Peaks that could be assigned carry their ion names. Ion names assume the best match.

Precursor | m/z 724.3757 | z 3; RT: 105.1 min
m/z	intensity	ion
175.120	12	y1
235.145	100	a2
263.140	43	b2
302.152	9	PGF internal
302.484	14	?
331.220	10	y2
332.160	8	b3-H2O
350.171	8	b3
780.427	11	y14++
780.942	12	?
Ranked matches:
1. VYSFDPGFIETASALIERR | 90%
PTMs: none
Share of listed intensity explained: 89%
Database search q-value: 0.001
Measured neutral mass: 2170.105 Da
Order not shown by the fragments: V1-Y2, F4-D5, P6-E17

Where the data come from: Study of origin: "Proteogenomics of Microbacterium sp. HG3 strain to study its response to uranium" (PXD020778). The sample comes from Microbacterium sp. Conditions of this sample: strain: HG3. Protease for the digest: trypsin. Data were collected on Q Exactive HF.